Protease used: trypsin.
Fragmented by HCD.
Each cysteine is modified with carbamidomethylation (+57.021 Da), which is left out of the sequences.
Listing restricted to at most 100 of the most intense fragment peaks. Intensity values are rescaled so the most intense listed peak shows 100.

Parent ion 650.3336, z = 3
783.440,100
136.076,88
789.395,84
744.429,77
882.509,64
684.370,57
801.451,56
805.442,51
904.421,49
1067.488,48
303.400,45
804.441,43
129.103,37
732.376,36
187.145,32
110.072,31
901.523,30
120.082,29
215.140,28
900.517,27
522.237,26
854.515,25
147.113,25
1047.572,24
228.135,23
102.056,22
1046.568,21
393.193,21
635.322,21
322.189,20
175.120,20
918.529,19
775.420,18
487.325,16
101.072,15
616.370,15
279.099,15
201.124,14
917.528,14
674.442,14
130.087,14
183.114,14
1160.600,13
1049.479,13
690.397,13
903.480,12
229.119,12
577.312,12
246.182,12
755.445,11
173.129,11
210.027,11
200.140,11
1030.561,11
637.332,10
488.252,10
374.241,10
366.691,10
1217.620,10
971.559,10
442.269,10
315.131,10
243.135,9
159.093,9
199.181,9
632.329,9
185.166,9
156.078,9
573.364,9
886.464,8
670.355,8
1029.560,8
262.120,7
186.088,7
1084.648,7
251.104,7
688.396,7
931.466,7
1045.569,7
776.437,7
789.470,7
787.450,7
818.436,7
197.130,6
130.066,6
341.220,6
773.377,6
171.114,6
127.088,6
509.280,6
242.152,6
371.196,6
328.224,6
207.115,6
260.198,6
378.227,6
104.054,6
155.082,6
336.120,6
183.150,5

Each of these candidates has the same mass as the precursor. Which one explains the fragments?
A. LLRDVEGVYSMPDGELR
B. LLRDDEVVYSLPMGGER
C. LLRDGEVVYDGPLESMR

C
Matched b and y ion counts: 7 for A, 1 for B and 15 for C.

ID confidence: confident, 99%
Assigned peaks: 175.120 y1; 393.193 y3; 522.237 y4; 635.322 y5; 732.376 y6; 366.691 y6 2+; 789.395 y7; 904.421 y8; 1067.488 y9; 684.370 b6; 783.440 b7; 882.509 b8; 1045.569 b9; 1160.600 b10; 1217.620 b11; 1049.479 y9-H2O; 199.181 a2; 755.445 a7; 854.515 a8; 336.120 int. YDG; 102.056 imm. E; 104.054 imm. M; 136.076 imm. Y
Looks chimeric with: IAHPSALNLEVGQEIQVK (3+), giving 147.113 y1; 246.182 y2; 322.189 b3; 374.241 y3; 487.325 y4; 577.312 b6; 616.370 y5; 690.397 b7; 744.429 y6; 801.451 y7; 804.441 b8; 900.517 y8; 917.528 b9; 1029.560 y9; 1046.568 b10